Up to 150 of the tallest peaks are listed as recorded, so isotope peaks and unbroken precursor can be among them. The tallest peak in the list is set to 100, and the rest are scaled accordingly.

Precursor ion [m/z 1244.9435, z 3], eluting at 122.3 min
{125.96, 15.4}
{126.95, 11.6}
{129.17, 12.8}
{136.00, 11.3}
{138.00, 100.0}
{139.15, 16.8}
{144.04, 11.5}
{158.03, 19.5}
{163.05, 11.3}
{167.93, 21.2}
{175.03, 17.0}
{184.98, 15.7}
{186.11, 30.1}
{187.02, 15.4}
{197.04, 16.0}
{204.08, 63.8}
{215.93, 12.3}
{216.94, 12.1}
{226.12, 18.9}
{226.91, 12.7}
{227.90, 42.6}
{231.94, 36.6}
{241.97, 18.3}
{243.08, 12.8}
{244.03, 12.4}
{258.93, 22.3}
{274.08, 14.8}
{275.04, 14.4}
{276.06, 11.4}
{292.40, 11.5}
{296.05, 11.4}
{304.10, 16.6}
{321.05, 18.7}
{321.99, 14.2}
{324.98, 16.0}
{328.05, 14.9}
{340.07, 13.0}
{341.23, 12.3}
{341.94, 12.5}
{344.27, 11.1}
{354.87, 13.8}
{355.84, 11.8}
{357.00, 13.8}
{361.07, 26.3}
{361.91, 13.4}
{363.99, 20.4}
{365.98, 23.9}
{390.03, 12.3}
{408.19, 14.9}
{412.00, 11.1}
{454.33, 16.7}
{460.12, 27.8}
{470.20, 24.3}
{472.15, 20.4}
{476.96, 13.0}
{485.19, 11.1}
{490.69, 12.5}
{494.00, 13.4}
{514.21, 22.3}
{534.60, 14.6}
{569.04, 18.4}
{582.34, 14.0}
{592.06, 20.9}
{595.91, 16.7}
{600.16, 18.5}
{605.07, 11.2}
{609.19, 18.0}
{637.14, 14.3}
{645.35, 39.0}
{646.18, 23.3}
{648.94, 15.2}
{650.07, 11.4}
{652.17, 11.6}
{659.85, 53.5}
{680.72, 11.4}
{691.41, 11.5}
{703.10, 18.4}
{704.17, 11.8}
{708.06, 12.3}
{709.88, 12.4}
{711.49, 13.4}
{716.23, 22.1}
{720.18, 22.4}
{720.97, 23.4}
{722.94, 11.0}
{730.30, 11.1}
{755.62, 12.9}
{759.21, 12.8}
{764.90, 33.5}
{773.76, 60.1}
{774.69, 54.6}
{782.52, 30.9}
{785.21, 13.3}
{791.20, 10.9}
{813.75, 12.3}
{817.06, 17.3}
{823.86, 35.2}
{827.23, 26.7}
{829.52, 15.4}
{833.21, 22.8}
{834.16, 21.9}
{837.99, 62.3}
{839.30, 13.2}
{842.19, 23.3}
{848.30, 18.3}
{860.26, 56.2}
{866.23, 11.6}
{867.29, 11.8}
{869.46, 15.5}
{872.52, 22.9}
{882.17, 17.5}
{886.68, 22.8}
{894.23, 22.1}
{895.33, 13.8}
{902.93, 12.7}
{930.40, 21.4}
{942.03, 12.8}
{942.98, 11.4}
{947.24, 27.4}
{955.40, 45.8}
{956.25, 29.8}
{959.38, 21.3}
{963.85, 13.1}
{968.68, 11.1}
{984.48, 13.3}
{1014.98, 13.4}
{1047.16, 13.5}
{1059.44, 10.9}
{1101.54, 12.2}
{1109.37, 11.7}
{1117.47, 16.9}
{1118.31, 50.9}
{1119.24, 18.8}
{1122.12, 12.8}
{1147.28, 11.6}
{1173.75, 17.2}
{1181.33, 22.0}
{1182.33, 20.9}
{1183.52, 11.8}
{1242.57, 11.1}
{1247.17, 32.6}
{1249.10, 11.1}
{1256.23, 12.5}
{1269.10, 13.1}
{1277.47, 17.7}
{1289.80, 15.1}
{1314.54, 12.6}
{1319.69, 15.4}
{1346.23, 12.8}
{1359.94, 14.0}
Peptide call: KPLNFQNLPEHLDQLLQVDNEEEESQGQVEGR, probability 99%
PTMs: none
Formula: C159H250N46O58
Mass error: +1.6 ppm
Explained intensity: 22%
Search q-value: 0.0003
Neutral mass: 3731.809 Da
Annotation: 837.99 b14^2; 773.76 b13^2; 860.26 y8; 659.85 b11^2; 1118.31 y10; 955.40 b8; 645.35 y6; 231.94 y2; 1247.17 y11; 956.25 b8 13C; 460.12 y4; 361.07 y3; 842.19 b7 or y8-18; 226.12 b2; 1119.24 y10 13C; 600.16 b5; 175.03 y1; 1014.98 b17^2; 1122.12 b19^2

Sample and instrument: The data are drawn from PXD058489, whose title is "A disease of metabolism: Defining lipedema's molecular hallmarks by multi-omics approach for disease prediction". The sample comes from Homo sapiens. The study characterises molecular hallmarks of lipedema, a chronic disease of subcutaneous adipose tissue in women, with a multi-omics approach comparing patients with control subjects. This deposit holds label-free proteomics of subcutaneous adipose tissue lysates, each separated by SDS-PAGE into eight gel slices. Conditions of this sample: run type: fraction series; material: subcutaneous adipose tissue; fraction: gel slice 1. Proteolysis: trypsin. Mass spectrometer: Orbitrap Fusion Lumos. MS2 resolution: low (0.5 m/z tolerance).